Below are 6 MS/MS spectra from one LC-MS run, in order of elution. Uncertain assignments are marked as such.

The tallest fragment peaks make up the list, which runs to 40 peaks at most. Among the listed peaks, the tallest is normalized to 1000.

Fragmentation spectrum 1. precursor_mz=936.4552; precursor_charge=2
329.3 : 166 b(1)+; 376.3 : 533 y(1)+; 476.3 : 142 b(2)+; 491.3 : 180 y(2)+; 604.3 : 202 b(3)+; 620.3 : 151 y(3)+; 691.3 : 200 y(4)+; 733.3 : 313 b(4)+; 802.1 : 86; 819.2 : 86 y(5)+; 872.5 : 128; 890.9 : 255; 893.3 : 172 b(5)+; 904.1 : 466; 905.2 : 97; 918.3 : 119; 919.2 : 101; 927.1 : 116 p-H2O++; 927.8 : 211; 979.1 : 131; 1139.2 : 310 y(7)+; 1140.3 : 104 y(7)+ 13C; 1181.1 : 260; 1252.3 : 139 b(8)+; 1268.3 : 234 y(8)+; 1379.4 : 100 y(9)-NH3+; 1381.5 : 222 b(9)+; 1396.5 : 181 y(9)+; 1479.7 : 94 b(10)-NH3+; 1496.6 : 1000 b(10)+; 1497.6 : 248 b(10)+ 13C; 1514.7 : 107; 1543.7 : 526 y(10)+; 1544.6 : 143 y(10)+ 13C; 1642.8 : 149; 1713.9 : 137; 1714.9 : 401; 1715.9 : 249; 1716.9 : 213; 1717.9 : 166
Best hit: [+229.1629]-VFQEC[+57.0215]C[+57.0215]QAEDK[+229.1629] - 99%

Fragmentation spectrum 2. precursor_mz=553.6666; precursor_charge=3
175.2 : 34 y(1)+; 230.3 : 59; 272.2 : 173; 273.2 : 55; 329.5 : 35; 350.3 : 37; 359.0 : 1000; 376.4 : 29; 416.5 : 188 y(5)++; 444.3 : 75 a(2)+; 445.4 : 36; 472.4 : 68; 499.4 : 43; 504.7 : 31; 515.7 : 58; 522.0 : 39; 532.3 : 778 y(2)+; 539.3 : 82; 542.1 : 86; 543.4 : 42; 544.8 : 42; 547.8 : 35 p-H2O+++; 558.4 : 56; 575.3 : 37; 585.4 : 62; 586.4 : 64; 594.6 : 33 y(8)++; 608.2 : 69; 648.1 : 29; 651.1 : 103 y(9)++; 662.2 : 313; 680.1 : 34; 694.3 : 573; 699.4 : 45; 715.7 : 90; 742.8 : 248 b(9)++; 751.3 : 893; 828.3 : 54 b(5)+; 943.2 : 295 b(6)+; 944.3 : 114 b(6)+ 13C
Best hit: [+229.1629]-EIINEDIAK[+229.1629]R - 99%

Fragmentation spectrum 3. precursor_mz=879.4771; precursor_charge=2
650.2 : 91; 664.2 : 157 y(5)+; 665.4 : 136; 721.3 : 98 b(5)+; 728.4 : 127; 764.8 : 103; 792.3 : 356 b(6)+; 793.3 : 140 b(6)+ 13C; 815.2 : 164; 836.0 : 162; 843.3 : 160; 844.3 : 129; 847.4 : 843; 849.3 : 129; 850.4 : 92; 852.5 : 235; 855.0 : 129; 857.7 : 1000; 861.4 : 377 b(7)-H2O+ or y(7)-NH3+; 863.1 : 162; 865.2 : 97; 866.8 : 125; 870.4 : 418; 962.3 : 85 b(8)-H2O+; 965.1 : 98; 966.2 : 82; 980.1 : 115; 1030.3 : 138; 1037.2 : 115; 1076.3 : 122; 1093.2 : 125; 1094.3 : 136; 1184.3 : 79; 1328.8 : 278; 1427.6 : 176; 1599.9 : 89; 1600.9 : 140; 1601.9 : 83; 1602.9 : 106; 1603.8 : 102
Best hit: [+229.1629]-TVGSFASTLPTYQR picked at isotope +1 - 45%

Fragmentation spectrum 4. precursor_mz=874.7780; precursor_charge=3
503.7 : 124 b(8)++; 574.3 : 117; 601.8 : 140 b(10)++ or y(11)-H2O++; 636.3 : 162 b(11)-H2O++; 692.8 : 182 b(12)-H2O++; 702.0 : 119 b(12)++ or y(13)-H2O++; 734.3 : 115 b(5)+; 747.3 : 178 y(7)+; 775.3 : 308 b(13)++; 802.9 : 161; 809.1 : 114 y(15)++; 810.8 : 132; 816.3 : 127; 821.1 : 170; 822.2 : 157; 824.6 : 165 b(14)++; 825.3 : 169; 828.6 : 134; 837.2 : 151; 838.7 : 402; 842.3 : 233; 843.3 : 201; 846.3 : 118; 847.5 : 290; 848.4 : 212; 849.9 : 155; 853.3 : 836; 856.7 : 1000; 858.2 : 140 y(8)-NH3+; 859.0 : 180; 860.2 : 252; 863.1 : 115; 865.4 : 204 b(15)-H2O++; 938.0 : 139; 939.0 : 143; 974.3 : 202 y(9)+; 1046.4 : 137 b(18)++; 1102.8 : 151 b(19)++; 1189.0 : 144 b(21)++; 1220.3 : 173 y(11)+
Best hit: [+229.1629]-N[-17.0265]GNHVANSPVSIM[+15.9949]VVQSEIGDAR - 15%; or [+229.1629]-NGN[-17.0265]HVANSPVSIM[+15.9949]VVQSEIGDAR - 15%; or [+229.1629]-NGNHVAN[-17.0265]SPVSIM[+15.9949]VVQSEIGDAR - 5%

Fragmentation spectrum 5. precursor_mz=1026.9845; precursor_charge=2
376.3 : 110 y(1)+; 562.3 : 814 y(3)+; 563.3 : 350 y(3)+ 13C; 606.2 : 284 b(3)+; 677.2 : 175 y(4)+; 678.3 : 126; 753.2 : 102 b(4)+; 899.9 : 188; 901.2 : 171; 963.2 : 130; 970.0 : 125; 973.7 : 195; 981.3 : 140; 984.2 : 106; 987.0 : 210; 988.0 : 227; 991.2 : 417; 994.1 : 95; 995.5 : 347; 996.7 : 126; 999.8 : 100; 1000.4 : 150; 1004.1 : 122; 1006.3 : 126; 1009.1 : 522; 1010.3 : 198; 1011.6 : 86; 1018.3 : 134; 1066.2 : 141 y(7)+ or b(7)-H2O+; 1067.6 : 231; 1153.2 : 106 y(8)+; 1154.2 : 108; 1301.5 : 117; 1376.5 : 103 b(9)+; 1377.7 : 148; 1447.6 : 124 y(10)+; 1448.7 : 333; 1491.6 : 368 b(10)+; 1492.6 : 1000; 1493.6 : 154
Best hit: [+229.1629]-TC[+57.0215]DFFSPYEN[+0.9840]GEK[+229.1629] - 99%

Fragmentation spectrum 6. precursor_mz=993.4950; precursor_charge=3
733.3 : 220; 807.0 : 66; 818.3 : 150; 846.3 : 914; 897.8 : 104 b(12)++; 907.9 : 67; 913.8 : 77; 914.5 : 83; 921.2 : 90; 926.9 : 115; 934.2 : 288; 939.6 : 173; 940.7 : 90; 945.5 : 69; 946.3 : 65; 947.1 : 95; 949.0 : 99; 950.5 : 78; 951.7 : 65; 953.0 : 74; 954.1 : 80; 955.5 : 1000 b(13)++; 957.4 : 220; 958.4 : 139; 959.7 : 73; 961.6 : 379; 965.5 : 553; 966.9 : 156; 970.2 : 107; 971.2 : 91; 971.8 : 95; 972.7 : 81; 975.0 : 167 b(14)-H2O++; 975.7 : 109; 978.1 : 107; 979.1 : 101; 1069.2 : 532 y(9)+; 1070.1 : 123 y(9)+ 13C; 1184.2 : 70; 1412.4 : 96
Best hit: [+229.1629]-LQHLAESWGGK[+229.1629]EN[+0.9840]GFGLAEC[+57.0215]C[+57.0215]R - 50%

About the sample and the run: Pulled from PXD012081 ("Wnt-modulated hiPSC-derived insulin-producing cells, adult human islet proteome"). Sample origin: Homo sapiens. Conditions of this sample: run type: fraction series; material: hiPSC-derived pancreatic endocrine cells and adult pancreatic islets (mixed in TMT pool); extract: basic pH reversed-phase peptide fraction. Proteolytic enzyme: trypsin. Spectra from Orbitrap Fusion, fragmentation method CID. Fragment masses are of low resolution, good to about 0.5 m/z.